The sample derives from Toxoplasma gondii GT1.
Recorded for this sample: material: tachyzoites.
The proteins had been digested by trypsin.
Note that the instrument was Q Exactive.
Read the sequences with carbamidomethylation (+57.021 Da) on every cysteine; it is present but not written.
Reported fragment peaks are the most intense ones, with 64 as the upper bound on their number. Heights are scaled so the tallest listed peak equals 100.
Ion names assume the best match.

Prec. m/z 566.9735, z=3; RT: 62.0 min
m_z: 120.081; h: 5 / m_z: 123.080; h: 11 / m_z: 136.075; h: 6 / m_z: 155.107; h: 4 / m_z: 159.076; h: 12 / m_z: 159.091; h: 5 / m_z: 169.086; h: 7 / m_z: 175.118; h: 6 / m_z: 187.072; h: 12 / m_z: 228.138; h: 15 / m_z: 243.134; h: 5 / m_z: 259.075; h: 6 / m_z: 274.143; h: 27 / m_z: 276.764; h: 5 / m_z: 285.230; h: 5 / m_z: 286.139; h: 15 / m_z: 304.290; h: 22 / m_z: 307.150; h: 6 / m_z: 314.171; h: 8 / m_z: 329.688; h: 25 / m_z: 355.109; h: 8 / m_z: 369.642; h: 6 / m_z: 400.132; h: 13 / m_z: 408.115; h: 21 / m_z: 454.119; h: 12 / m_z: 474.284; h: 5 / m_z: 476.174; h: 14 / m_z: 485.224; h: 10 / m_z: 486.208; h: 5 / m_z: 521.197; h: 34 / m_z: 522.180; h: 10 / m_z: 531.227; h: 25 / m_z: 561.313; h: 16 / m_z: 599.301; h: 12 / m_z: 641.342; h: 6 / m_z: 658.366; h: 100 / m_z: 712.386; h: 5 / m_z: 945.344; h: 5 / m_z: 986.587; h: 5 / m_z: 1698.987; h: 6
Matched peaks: y1 +R at 175.118 | y3 +LW at 474.284 | y4 +S at 561.313 | y5 +P at 658.366 | y5(2+) at 329.688 | b2 +DA at 187.072 | b3 +V at 286.139 | b6 +LEA at 599.301 | b7 +L at 712.386 | y5-NH3 at 641.342 | a2 at 159.076 | int LE at 243.134 | int LEA at 314.171 | imm W at 159.091
Peptide: DAVLEALDTIPSLWR
ID confidence: 0.99
Competing matches: none found
PTMs: none | Formula: C77H123N19O24 | Monoisotopic mass: 1697.8988 Da | Error: -0.1 ppm | Matched intensity: 44% | Bond coverage: 8 of 14 | Observed mass: 1697.899 Da